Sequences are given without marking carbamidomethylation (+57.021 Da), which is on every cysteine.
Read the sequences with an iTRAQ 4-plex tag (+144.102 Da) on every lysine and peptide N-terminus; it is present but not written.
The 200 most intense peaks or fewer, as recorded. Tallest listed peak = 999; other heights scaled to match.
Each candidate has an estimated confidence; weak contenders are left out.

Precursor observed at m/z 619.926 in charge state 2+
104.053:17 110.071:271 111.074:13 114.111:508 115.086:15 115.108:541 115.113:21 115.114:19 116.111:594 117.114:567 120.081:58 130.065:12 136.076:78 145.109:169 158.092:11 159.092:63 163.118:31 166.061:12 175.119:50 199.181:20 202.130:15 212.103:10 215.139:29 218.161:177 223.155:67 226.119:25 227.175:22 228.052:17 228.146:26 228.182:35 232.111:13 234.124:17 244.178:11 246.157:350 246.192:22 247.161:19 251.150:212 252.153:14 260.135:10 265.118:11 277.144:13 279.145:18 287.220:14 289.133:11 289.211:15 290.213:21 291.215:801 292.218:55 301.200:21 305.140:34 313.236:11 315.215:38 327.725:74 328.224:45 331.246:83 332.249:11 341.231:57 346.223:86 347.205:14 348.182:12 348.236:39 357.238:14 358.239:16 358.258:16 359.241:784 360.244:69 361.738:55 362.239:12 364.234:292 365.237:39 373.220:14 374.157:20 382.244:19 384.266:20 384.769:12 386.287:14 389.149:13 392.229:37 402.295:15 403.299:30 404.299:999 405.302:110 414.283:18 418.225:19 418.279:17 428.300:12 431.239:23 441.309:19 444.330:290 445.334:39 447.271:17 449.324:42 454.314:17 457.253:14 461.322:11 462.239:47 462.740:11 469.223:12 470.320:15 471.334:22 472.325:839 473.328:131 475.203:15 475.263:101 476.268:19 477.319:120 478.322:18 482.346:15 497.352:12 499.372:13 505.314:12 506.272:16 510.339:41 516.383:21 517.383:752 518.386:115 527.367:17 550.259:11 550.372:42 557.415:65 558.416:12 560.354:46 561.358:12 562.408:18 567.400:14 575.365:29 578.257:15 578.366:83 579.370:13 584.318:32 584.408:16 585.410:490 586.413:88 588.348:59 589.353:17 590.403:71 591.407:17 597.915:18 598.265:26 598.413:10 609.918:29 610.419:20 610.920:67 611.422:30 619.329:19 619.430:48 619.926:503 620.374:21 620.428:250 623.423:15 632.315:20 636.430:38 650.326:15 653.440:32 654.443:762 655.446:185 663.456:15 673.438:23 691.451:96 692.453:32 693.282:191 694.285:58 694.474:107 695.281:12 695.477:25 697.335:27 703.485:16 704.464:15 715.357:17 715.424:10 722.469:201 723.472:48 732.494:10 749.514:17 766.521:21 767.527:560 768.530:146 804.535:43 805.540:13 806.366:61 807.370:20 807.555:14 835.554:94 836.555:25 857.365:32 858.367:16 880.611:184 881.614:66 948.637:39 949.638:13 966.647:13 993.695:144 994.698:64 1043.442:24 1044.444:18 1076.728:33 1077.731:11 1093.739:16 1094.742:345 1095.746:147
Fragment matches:
291.215	y1
404.299	y2
517.383	y3
654.443	y4
327.725	y4²⁺
767.527	y5
384.266	y5²⁺
880.611	y6
993.695	y7
497.352	y7²⁺
246.157	b1
359.241	b2
472.325	b3
585.410	b4
722.469	b5
361.738	b5²⁺
835.554	b6
418.279	b6²⁺
948.637	b7
386.287	y2-H2O
499.372	y3-H2O
636.430	y4-H2O
341.231	b2-H2O
454.314	b3-H2O
567.400	b4-H2O
704.464	b5-H2O
218.161	a1
331.246	a2
444.330	a3
557.415	a4
694.474	a5
807.555	a6
610.920	prec-H2O²⁺
619.926	prec²⁺
199.181	LI-CO internal
223.155	LH-CO internal
227.175	LI internal
251.150	LH internal
364.234	ILH internal
477.319	LILH internal
110.071	immonium H
145.109	whole tag
114.111	reporter
115.108	reporter
115.113	reporter
115.114	reporter
116.111	reporter
117.114	reporter
111.074	immonium H isotope
247.161	b1 isotope
252.153	LH internal isotope
292.218	y1 isotope
328.224	y4²⁺ isotope
332.249	a2 isotope
360.244	b2 isotope
362.239	b5²⁺ isotope
365.237	ILH internal isotope
384.769	y5²⁺ isotope
405.302	y2 isotope
445.334	a3 isotope
473.328	b3 isotope
478.322	LILH internal isotope
518.386	y3 isotope
558.416	a4 isotope
586.413	b4 isotope
611.422	prec-H2O²⁺ isotope
620.428	prec²⁺ isotope
655.446	y4 isotope
695.477	a5 isotope
723.472	b5 isotope
768.530	y5 isotope
836.555	b6 isotope
881.614	y6 isotope
949.638	b7 isotope
994.698	y7 isotope
Candidates, best first:
1. TLILHLLK, probability 0.99
PTMs: only the fixed ones
Elemental formula: C54[13C]6H107N13[15N]2O12
Calculated mass: 1237.8366 Da
Share of listed intensity explained: 79%
Bond coverage: 7 of 7
Protein: Disintegrin and metalloproteinase domain-containing protein 7 (Adam7, O35227)
Protein positions: 69-76
Species: Mus musculus
Precursor neutral mass: 1237.837 Da

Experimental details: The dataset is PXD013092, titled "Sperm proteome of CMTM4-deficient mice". Biological source: Mus musculus. Experimental condition: material: sperm; itraq mix: Cmtm4 knockout and wild type. Enzyme: trypsin. MS/MS acquired on Q Exactive.